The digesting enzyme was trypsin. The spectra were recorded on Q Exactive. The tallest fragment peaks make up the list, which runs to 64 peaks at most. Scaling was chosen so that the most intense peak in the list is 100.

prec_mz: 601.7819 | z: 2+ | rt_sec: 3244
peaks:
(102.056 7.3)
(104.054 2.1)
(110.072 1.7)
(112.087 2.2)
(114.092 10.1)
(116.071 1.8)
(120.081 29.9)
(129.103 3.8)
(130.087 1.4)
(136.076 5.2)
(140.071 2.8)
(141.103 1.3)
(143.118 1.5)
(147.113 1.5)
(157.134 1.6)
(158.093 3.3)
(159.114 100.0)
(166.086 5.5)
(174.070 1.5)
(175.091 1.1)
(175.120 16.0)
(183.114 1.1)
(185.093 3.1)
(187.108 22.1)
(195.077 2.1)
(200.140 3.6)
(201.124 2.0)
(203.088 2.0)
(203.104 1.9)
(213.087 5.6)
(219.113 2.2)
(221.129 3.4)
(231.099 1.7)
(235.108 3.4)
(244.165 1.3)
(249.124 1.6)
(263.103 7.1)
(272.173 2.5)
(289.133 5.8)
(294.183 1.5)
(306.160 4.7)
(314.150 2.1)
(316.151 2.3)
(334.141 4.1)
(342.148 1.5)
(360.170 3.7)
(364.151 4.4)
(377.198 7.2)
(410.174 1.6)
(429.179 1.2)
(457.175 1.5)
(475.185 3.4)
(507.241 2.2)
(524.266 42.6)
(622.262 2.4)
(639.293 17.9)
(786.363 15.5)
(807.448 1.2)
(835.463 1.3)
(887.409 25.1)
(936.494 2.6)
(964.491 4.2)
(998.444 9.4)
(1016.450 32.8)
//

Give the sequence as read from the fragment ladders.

The 2+ precursor at m/z 601.7819 corresponds to a neutral mass of 1201.549 Da.

Reading from the C-terminal end, the y series starts at water plus a proton (19.018):
y1 175.120: +156.102 = R
y2 306.160: +131.040 = M
y3 377.198: +71.038 = A
y4 524.266: +147.068 = F
y5 639.293: +115.027 = D
y6 786.363: +147.070 = F
y7 887.409: +101.046 = T
y8 1016.450: +129.041 = E
Delta mass, final y ion to intact peptide (MH+): 186.11 = a gap that may be S + V (this step gives no order)

Reading from the N-terminal end, the b series starts at a proton (1.007):
b2 187.108: +186.101 = a gap that may be S + V (this step gives no order)
b3 316.151: +129.043 = E

Result: <gap 186.101>ETFDFAMR, incomplete where a mass is shown.

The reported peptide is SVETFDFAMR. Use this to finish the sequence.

186.101 = SV (calculated 186.100)
The whole peptide comes to 1201.544 Da, against 1201.549 measured.

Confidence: very high
Assigned peaks:
  102.06 immonium E
  104.05 immonium M
  112.09 immonium R-NH3
  120.08 immonium F
  158.09 y1-NH3
  159.11 a2
  175.12 y1
  187.11 b2
  203.10 internal ET-CO
  213.09 internal ET-H2O
  219.11 internal FA
  221.13 internal TF-CO
  231.10 internal ET
  235.11 internal FD-CO
  249.12 internal TF
  263.10 internal FD
  289.13 y2-NH3
  306.16 y2
  316.15 b3
  334.14 internal DFA
  360.17 y3-NH3
  364.15 internal TFD
  377.20 y3
  410.17 internal FDF
  507.24 y4-NH3
  524.27 y4
  622.26 y5-NH3
  639.29 y5
  786.36 y6
  887.41 y7
  998.44 y8-H2O
  1016.45 y8